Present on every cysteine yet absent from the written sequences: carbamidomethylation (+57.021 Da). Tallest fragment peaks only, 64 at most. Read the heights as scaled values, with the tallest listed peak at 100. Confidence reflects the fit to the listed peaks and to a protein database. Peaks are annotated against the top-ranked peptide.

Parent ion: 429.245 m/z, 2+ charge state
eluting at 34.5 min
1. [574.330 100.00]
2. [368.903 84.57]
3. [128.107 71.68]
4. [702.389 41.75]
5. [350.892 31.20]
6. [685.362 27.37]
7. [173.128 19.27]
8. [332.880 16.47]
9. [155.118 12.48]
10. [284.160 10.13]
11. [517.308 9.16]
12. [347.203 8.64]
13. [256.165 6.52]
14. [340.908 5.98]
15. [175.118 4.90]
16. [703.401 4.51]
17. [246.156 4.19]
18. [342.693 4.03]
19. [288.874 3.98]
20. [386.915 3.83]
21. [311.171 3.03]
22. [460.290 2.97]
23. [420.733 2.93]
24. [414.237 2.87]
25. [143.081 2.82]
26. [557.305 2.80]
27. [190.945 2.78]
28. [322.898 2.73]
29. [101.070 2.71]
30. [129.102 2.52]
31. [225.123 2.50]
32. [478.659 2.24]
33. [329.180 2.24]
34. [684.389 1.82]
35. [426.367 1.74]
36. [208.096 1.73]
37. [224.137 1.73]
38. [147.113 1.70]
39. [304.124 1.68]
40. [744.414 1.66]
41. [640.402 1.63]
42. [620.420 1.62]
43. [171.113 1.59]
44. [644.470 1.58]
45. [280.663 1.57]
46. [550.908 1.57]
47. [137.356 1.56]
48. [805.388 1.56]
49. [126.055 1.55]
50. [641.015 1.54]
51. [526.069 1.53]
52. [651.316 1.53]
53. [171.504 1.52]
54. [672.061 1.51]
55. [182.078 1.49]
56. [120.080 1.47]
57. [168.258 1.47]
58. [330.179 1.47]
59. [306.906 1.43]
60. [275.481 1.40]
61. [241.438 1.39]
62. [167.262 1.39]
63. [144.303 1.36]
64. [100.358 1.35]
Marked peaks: 175.118 y1 +R | 246.156 y2 +A | 347.203 y3 +T | 460.290 y4 +L | 517.308 y5 +G | 574.330 y6 +G | 702.389 y7 +Q | 284.160 b2 +[Acetyl]-LQ | 330.179 y3-NH3 | 557.305 y6-NH3 | 685.362 y7-NH3 | 342.693 y7-H2O^2+ | 128.107 a1 | 256.165 a2 | 420.733 prec-NH3^2+ | 171.113 internal-GL | 329.180 internal-GGLT | 101.070 imm. Q
Suggested sequence: [Acetyl]-LQGGLTAR 99%
Modifications: acetylation on the N-terminus; Molecular formula: C36H64N12O12; Calculated mass: 856.4767 Da; Bonds covered: 7 of 7; Precursor neutral mass: 856.475 Da; Residues the ladder does not order: none

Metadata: The specimen is from Homo sapiens. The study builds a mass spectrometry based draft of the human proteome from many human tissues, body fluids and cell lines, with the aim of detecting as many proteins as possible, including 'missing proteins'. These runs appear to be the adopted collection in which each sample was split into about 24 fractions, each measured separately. The enzyme used for digestion was trypsin. Fragmentation mode: HCD.